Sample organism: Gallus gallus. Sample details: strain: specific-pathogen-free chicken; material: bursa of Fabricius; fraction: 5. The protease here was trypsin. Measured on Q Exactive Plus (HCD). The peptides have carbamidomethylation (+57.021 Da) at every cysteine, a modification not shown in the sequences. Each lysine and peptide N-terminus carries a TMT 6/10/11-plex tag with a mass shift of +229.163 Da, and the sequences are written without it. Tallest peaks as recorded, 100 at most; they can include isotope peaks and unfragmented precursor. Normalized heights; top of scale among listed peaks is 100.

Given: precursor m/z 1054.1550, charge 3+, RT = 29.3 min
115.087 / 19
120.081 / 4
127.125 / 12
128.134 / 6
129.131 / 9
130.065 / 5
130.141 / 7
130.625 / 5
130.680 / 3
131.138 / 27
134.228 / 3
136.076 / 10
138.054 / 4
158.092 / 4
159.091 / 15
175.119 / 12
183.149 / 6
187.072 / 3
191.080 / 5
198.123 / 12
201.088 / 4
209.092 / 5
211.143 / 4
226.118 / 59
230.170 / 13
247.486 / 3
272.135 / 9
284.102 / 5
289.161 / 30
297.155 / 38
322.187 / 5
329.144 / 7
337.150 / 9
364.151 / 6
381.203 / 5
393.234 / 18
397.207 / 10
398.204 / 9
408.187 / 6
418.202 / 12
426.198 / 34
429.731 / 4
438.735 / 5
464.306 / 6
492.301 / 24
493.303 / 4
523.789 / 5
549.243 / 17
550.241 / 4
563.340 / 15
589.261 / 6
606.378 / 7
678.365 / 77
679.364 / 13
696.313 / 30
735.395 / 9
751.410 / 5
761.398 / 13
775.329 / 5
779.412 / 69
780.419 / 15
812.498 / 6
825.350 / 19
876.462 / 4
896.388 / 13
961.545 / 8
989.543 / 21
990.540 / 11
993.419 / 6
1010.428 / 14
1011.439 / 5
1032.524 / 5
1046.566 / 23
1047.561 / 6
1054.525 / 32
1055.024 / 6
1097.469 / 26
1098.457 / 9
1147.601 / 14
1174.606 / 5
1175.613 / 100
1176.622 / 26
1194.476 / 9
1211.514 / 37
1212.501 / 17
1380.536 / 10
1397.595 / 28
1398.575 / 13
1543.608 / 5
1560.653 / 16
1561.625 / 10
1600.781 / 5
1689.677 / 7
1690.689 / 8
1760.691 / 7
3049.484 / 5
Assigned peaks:
- 1175.613: b9+
- 678.365: b4+
- 779.412: b5+
- 226.118: int PQ
- 297.155: int PQA
- 1211.514: y10+
- 426.198: int EPQA
- 696.313: y5+
- 289.161: y2+
- 1397.595: y11+
- 131.138: reporter ion
- 1097.469: y9+
- 1176.622: b9+ isotope
- 492.301: b2+
- 1046.566: b8+
- 989.543: b7+
- 825.350: y6+
- 393.234: b1+
- 549.243: y4+
- 1560.653: y12+
- 159.091: immonium W
- 563.340: b3+
- 780.419: b5+ isotope
- 1010.428: y8+
- 896.388: y7+
- 761.398: b5-H2O+
- 230.170: intact tag
- 679.364: b4+ isotope
- 175.119: y1+
- 127.125: reporter ion
- 198.123: int PQ-CO
- 418.202: y3+
- 990.540: b7+ isotope
- 136.076: immonium Y
- 397.207: int PLGE
- 1380.536: y11-NH3+
- 272.135: y2-NH3+
- 129.131: reporter ion
- 1194.476: y10-NH3+
- 1690.689: y13+ isotope
- 1689.677: y13+
- 130.141: reporter ion
- 329.144: int QAE
- 464.306: a2+
- 364.151: int AEY
- 589.261: int PQAEY
- 993.419: y16++
- 183.149: int PL-CO
- 128.134: reporter ion
- 1047.561: b8+ isotope
- 1543.608: y12-NH3+
- 1011.439: y8+ isotope
- 1600.781: b13+
- 211.143: int PL
- 493.303: b2+ isotope
- 158.092: y1-NH3+
- 876.462: b6+
- 550.241: y4+ isotope
- 201.088: int AE
- 120.081: immonium F
- 187.072: int AD
Rank 1: YVADTPLGEPQAEYWNSNAEFMENR 99%
Molecular formula: C137[13C]4H203N34[15N]O46S
Theoretical neutral mass: 3159.4447 Da
Precursor error: -0.5 ppm
Share of listed intensity explained: 80%
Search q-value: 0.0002
Neutral mass: 3159.443 Da